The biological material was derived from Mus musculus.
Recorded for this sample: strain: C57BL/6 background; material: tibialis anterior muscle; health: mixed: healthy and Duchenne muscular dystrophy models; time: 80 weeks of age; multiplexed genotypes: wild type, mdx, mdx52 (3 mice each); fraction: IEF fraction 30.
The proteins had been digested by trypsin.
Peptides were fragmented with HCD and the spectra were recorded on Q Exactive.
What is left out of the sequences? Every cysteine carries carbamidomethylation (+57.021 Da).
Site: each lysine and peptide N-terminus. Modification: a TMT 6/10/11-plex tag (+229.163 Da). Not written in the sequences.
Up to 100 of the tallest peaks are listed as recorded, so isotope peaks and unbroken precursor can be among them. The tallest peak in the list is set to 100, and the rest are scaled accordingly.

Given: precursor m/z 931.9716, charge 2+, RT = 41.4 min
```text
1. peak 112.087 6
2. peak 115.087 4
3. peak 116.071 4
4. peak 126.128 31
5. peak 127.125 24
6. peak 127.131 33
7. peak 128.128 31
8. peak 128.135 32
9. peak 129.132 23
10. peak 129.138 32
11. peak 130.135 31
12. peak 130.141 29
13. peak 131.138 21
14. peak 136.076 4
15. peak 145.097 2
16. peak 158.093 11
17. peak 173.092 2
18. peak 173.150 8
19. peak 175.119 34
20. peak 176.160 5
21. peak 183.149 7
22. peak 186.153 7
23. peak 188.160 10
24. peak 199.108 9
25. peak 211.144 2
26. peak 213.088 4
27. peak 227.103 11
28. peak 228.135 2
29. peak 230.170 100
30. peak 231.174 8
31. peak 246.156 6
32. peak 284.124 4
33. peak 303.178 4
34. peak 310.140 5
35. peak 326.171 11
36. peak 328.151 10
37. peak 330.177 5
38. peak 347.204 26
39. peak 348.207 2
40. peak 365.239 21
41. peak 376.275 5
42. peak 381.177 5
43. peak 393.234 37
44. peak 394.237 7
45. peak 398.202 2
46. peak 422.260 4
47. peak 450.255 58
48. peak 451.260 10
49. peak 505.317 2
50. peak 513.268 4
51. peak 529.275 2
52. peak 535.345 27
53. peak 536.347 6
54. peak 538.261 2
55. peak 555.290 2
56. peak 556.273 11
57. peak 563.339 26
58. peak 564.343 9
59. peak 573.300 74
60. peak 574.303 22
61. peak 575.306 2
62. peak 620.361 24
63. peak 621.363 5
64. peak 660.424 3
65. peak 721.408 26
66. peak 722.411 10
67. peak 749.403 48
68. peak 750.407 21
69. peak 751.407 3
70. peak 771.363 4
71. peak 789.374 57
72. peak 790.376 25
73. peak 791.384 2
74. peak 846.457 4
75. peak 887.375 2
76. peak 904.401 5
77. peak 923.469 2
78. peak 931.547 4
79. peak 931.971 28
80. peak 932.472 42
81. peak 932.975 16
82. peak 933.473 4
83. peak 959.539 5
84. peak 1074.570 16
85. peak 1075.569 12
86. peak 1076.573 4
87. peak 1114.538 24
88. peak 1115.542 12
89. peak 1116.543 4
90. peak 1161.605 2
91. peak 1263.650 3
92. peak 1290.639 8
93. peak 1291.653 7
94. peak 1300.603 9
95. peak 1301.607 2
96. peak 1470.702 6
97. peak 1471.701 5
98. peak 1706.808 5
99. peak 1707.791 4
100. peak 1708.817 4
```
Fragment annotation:
| m/z | ion |
|---|---|
| 175.119 | y1+ +R |
| 246.156 | y2+ +A |
| 347.204 | y3+ +T |
| 573.300 | y5+ +PE |
| 789.374 | y7+ +SE |
| 904.401 | y8+ +D |
| 1114.538 | y10+ +PL |
| 1300.603 | y12+ +GE |
| 1470.702 | y14+ +GI |
| 393.234 | b1+ +Y |
| 450.255 | b2+ +G |
| 563.339 | b3+ +I |
| 620.361 | b4+ +G |
| 749.403 | b5+ +E |
| 846.457 | b6+ +P |
| 959.539 | b7+ +L |
| 1074.570 | b8+ +D |
| 1161.605 | b9+ +S |
| 1290.639 | b10+ +E |
| 158.093 | y1-NH3+ |
| 330.177 | y3-NH3+ |
| 555.290 | y5-H2O+ |
| 556.273 | y5-NH3+ |
| 771.363 | y7-H2O+ |
| 887.375 | y8-NH3+ |
| 365.239 | a1+ |
| 422.260 | a2+ |
| 535.345 | a3+ |
| 721.408 | a5+ |
| 931.547 | a7+ |
| 931.971 | precursor++ |
| 145.097 | internal TA-CO |
| 173.092 | internal TA |
| 183.149 | internal PL-CO |
| 199.108 | internal EP-CO |
| 211.144 | internal PL |
| 227.103 | internal EP |
| 228.135 | internal GIG |
| 284.124 | internal GEP |
| 310.140 | internal PET-H2O |
| 326.171 | internal PLD |
| 328.151 | internal PET |
| 112.087 | imm(R-NH3) |
| 136.076 | imm(Y) |
| 230.170 | whole tag |
| 126.128 | tag reporter |
| 127.125 | tag reporter |
| 127.131 | tag reporter |
| 128.128 | tag reporter |
| 128.135 | tag reporter |
| 129.132 | tag reporter |
| 129.138 | tag reporter |
| 130.135 | tag reporter |
| 130.141 | tag reporter |
| 131.138 | tag reporter |
| 231.174 | whole tag isotope |
| 348.207 | y3+ isotope |
| 394.237 | b1+ isotope |
| 451.260 | b2+ isotope |
| 536.347 | a3+ isotope |
| 564.343 | b3+ isotope |
| 574.303 | y5+ isotope |
| 575.306 | y5+ 2nd isotope |
| 621.363 | b4+ isotope |
| 722.411 | a5+ isotope |
| 750.407 | b5+ isotope |
| 751.407 | b5+ 2nd isotope |
| 790.376 | y7+ isotope |
| 791.384 | y7+ 2nd isotope |
| 932.472 | precursor++ isotope |
| 932.975 | precursor++ 2nd isotope |
| 933.473 | precursor++ 3rd isotope |
| 1075.569 | b8+ isotope |
| 1076.573 | b8+ 2nd isotope |
| 1115.542 | y10+ isotope |
| 1116.543 | y10+ 2nd isotope |
| 1291.653 | b10+ isotope |
| 1301.607 | y12+ isotope |
| 1471.701 | y14+ isotope |
Best candidate: YGIGEPLDSEPETAR
Certainty: 99%
PTMs: only the fixed ones | Explained intensity: 94% | Cleavages seen: 13 of 14 | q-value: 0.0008 | Taxon: Mus musculus